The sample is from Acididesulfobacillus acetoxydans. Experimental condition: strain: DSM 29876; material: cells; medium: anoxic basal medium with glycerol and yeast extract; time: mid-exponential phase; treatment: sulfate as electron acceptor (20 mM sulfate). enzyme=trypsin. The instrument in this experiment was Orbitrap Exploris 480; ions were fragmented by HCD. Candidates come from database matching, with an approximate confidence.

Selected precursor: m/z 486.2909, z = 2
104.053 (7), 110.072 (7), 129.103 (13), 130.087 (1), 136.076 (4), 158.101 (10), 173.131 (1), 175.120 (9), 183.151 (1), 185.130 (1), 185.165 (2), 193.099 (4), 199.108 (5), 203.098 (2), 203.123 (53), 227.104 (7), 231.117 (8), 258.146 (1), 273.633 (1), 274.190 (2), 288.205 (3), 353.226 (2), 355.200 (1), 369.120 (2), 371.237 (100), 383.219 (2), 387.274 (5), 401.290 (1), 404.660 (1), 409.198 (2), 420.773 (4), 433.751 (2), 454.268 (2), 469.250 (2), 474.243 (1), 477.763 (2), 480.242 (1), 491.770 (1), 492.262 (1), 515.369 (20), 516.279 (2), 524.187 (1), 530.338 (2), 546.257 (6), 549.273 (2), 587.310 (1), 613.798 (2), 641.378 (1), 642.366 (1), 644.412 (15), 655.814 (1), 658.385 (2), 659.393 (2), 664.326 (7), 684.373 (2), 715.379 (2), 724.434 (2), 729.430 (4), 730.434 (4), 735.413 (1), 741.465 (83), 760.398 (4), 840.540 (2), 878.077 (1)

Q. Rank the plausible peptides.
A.
  MVPEKVLR: very high

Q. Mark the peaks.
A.
  104.053 imm. M
  175.120 y1
  199.108 internal-PE-CO
  203.123 a2
  227.104 internal-PE
  231.117 b2
  258.146 internal-EK
  288.205 y2
  355.200 internal-PEK
  371.237 y6++
  387.274 y3
  420.773 y7++
  454.268 internal-VPEK
  515.369 y4
  644.412 y5
  684.373 b6
  724.434 y6-NH3
  741.465 y6
  840.540 y7

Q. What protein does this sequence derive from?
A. 2Fe-2S ferredoxin-type iron-sulfur binding domain protein (DEACI_0299, A0A8S0Y0B7), residues 36 to 43.

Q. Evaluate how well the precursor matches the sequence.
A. Error +4.0 ppm vs. calculated m/z 486.2890.